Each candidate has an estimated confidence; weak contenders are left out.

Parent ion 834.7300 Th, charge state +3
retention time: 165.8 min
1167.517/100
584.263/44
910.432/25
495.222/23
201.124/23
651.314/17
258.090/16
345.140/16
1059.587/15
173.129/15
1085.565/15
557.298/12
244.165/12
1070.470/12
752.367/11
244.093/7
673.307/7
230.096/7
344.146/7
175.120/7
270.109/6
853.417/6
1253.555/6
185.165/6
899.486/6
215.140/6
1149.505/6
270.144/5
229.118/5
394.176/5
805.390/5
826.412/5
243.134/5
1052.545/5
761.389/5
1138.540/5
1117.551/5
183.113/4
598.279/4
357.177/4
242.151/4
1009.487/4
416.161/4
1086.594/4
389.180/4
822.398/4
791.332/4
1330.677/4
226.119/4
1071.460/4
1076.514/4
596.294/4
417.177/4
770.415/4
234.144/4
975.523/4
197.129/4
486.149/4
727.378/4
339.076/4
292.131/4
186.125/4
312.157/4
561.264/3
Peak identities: 234.14 y2 +SK | 394.18 y3 +C(+57.02) | 495.22 y4 +T | 651.31 y6 +GV | 752.37 y7 +T | 853.42 y8 +T | 910.43 y9 +G | 1070.47 y10 +C(+57.02) | 1167.52 y11 +P | 584.26 y11^2+ | 1149.51 y11-18 | 270.14 b3-18 | 561.26 b6-18 | 761.39 b8-18 | 975.52 b10-18 | 173.13 int(SL-28) | 183.11 int(SL-18) | 197.13 int(VP) | 201.12 int(SL) | 215.14 int(IT) | 230.10 int(PC(+57.02)-28) | 244.09 int(EN) | 258.09 int(PC(+57.02)) | 292.13 int(GSF) | 345.14 int(TEN) | 416.16 int(PC(+57.02)GT)
Top hit: SSLGSFSIITENVPC(+57.02)GTTGVTC(+57.02)SK (prob. 90%)
Backbone bonds with an ion: 9 of 23
Protein's organism: Homo sapiens
Measured neutral mass: 2501.168 Da
Order taken from the database: S1-V13, G19-V20, S23-K24

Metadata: Species sampled: Homo sapiens. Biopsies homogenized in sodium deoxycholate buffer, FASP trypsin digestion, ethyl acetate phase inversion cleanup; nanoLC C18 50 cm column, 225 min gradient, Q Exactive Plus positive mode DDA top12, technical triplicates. The sample: material: colon mucosa biopsy (sigmoid); clinical group: ulcerative colitis (non-inflamed tissue); method: nanoLC C18, Q Exactive Plus, positive DDA, label-free. Tandem mass spectra were obtained by HCD.